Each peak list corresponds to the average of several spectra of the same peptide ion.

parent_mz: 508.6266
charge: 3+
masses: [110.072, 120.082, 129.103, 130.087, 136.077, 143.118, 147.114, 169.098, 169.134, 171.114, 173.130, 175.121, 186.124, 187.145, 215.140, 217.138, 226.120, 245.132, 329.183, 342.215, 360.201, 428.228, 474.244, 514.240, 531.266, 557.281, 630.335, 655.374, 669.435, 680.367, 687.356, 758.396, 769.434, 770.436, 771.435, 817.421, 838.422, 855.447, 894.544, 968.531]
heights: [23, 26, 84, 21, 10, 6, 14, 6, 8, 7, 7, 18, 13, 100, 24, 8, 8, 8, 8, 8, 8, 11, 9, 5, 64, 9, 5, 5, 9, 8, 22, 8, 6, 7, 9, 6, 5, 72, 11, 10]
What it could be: {"TLNVKIPAGVGNGQR": "99%"}
Modified residues: none; Theoretical neutral mass: 1522.8580 Da; Share of listed intensity explained: 60%; Backbone bonds with an ion: 11 of 14; Protein: Curved DNA-binding protein (cbpA, P36659); Protein positions: 159-173
Matched peaks: int(PA) (169.098); y1 (175.121); a2 (187.145); b2 (215.140); int(PAG) (226.120); b3 (329.183); int(NVK) (342.215); y3 (360.201); y9^2 (428.228); y4 (474.244); y5-NH3 (514.240); y5 (531.266); y6 (630.335); y13^2 (655.374); b6 (669.435); y7 (687.356); y8 (758.396); y9-NH3 (838.422); y9 (855.447); b9 (894.544); y10 (968.531)

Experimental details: The sample is from Escherichia coli. The fragmentation method was HCD.